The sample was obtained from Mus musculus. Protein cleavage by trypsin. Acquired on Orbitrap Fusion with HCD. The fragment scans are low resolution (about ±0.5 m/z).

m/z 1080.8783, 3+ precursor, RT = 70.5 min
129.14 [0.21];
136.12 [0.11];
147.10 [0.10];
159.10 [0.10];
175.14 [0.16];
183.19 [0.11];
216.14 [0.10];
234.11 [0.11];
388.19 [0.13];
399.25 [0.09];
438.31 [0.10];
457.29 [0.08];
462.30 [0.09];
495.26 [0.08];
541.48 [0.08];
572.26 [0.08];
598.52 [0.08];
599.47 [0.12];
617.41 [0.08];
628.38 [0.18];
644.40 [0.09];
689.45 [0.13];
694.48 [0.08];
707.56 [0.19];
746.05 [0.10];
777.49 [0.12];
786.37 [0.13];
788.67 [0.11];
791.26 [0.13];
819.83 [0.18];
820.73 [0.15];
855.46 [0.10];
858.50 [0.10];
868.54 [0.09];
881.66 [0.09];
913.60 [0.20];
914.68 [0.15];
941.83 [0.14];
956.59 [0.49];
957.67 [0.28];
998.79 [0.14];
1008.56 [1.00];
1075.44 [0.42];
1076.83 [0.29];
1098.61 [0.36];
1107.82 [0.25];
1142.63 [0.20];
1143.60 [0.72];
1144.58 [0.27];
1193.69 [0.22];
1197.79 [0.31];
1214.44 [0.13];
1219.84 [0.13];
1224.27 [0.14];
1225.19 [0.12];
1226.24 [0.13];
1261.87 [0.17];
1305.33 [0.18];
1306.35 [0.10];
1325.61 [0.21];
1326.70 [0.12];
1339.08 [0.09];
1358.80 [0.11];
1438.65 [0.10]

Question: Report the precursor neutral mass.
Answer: 3239.613 Da, calculated as (m/z − 1.00728) × 3.

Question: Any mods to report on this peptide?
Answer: Modifications to report: none.

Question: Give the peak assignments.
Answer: 147.10 is y1 +K, 234.11 is y2 +S, 462.30 is y4 +DI, 689.45 is y6 +LN, 788.67 is y7 +V, 956.59 is y9 +PA, 1098.61 is y11 +AA, 1197.79 is y12 +V, 1325.61 is y13 +K, 572.26 is y16 3+ +WDS, 1261.87 is y24 2+, 1305.33 is y25 2+ +S, 1008.56 is y29 3+, 457.29 is b9 2+, 1214.44 is b12 +SLT, 1107.82 is b21 2+, 129.14 is y1-H2O, 216.14 is y2-H2O, 399.25 is b4-H2O, 913.60 is b9 or y26 3+, 159.10 is immonium W, 957.67 is y9 M+1, 1326.70 is y13 M+1

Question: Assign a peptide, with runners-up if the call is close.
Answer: SMPTSQSHGSLTAELWDSKVAAPAVLNDISK
Assignment confidence: 99%
Next best: none

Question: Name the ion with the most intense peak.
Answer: The signal at m/z 1008.56 is annotated y29 3+: the last 29 residues (PTSQSHGSLTAELWDSKVAAPAVLNDISK), charge 3+.

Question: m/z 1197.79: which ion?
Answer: m/z: 1197.79 | Ion: y12 | Description: the last 12 residues (VAAPAVLNDISK), charge 1+